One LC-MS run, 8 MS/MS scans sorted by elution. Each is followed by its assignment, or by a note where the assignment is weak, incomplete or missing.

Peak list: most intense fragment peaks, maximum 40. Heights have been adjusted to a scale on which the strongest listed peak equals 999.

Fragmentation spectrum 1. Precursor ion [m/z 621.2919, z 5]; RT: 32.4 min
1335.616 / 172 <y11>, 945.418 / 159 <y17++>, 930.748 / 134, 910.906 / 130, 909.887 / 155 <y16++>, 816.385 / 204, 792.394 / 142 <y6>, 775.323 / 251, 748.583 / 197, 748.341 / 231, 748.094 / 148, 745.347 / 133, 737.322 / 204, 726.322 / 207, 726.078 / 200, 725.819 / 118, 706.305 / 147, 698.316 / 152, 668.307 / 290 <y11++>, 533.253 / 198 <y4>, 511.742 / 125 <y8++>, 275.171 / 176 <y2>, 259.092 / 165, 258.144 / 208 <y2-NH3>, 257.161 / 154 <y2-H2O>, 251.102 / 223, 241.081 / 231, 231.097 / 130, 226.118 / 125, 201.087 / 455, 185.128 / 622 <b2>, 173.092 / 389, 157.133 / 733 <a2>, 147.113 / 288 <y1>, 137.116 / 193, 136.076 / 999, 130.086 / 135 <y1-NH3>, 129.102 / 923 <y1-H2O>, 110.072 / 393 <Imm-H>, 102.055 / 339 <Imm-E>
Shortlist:
1) LAEEENKAKAEASSGDHPTDTEMKEEQK 0.90
Molecular formula: C126H204N36O53S; Species: Homo sapiens; Residues the ladder does not order: L1-A2, E3-E11, S13-H17, P18-D20, T21-E22, M23-K24

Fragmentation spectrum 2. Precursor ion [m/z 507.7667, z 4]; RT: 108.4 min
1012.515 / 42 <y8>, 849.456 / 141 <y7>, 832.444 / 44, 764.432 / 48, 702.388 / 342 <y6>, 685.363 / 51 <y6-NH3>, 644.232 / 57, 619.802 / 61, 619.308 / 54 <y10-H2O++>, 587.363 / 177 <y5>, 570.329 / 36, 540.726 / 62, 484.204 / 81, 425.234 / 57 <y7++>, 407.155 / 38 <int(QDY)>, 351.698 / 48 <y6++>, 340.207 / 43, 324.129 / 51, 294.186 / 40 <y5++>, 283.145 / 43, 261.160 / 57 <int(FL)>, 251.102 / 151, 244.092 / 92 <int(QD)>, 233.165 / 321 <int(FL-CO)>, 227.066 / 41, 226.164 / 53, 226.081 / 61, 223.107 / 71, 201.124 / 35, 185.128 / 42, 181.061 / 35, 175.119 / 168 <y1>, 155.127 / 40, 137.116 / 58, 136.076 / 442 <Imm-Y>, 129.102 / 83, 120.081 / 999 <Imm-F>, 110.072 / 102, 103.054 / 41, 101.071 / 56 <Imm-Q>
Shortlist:
1) (carb)-ALERFLQDYFDGNLKR 0.90
Molecular formula: C91H138N26O27; Species: Homo sapiens; Residues the ladder does not order: A1-D8, G12-K15

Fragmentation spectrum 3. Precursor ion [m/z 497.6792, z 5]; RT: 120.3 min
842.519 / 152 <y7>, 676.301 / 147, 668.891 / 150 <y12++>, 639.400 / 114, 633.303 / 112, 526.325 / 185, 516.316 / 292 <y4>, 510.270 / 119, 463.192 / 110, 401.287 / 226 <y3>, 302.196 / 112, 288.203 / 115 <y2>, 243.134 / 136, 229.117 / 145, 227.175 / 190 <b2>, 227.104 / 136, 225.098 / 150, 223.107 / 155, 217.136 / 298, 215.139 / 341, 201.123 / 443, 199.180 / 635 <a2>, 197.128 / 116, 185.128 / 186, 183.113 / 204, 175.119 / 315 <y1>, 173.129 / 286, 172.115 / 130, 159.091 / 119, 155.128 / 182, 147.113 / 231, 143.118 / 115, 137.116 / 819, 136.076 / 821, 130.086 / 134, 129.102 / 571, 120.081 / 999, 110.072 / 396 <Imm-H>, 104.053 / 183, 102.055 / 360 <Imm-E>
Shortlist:
1) ILEVN(deam)HVNVEGATHKQVVDLIR 0.40
2) ILEVNHVN(deam)VEGATHKQVVDLIR 0.40
The doubt is over which residue is modified.
Species: Homo sapiens

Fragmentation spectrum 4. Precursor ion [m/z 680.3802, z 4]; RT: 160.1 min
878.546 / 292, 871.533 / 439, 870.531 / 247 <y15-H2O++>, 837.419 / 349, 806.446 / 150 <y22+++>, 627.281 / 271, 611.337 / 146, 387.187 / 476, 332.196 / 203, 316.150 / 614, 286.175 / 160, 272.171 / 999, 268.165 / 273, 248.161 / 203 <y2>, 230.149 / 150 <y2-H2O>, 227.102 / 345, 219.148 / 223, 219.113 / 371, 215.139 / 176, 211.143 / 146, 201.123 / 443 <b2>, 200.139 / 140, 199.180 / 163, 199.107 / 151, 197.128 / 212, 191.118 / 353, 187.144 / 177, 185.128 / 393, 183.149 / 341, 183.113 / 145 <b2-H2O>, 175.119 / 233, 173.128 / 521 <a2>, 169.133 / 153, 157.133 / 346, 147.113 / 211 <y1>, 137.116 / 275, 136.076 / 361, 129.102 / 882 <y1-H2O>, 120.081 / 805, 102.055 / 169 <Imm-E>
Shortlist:
1) ISTGGGETEETLKKLLQEEVTKVTK 0.60

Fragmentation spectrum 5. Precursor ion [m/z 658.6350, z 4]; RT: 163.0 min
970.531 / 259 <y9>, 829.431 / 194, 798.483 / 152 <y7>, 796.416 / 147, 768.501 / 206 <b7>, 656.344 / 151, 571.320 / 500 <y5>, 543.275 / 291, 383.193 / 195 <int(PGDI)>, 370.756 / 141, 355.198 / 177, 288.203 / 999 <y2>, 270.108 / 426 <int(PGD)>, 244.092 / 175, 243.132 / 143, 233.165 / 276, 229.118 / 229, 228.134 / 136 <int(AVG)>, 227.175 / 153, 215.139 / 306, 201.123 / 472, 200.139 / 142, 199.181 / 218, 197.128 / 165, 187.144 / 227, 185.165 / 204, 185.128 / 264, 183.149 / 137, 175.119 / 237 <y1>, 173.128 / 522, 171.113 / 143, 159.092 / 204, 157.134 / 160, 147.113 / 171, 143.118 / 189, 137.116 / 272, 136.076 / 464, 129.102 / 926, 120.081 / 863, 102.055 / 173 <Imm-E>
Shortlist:
1) IKAKDIVPGDIVEIAVGDKVPADIR 0.90
Molecular formula: C118H203N31O36; Species: Homo sapiens; Residues the ladder does not order: I1-V7, P8-V16, G17-D18, K19-V20, P21-D23

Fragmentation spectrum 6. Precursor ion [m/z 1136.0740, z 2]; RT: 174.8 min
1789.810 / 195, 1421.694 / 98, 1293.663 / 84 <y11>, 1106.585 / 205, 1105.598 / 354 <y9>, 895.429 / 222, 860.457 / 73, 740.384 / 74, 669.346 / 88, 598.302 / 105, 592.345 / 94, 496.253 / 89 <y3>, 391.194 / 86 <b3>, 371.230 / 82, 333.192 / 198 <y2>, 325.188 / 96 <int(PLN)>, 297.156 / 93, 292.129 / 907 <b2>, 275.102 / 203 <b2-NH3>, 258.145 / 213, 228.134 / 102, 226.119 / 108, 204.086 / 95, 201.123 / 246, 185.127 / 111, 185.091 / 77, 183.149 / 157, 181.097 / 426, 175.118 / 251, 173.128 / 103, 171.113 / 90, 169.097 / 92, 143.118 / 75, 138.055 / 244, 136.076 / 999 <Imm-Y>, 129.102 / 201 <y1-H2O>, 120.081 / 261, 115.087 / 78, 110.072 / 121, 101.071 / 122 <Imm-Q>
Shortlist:
1) YQVSSN(deam)GIQSTPLNLATYWK 0.80
2) YQVSSNGIQ(deam)STPLNLATYWK 0.10
The doubt is over which residue is modified.
Species: Homo sapiens

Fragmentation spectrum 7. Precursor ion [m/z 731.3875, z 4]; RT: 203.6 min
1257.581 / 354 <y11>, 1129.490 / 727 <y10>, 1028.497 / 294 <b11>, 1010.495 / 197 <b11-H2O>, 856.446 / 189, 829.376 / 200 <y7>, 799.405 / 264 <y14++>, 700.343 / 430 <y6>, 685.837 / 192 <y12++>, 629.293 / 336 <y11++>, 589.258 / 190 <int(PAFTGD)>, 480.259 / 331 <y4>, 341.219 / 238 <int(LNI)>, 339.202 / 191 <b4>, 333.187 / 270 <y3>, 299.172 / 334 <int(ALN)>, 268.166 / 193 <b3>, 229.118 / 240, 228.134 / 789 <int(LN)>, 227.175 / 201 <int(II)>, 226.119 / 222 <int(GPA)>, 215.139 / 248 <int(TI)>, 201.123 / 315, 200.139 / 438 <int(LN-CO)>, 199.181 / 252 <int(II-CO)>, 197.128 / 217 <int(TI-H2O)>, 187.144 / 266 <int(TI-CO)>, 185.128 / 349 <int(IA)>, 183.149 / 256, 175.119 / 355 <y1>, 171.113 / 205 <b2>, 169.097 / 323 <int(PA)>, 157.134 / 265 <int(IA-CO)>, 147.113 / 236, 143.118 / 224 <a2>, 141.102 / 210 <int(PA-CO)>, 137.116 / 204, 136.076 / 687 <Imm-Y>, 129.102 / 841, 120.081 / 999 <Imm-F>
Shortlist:
1) IGPAPAFTGDTIALNIIKGNEEGYFGTR 0.90
Molecular formula: C132H204N34O41; Species: Homo sapiens; Residues the ladder does not order: I1-G2, P5-T11, I12-L14, N15-I16, G19-E21, G23-Y24, G26-T27

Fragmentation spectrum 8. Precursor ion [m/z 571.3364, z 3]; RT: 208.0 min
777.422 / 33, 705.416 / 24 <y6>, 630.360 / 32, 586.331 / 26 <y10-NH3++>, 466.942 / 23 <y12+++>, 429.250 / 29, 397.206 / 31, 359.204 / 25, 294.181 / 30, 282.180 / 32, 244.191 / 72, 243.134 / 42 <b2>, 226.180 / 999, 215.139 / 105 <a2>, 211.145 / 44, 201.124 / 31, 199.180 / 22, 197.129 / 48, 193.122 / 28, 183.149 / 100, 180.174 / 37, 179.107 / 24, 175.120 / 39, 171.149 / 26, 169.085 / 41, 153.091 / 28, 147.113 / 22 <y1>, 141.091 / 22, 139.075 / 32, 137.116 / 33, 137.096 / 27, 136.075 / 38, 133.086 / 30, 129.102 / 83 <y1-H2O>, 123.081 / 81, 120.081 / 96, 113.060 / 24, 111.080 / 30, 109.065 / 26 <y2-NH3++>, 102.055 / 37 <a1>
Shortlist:
1) ELAPLQELIEKLTSK 0.60

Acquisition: The material is from Homo sapiens. Recorded for this sample: material: breast tumour tissue (FFPE) spiked with super-SILAC mix. Proteolysis: trypsin. Fragmentation: HCD.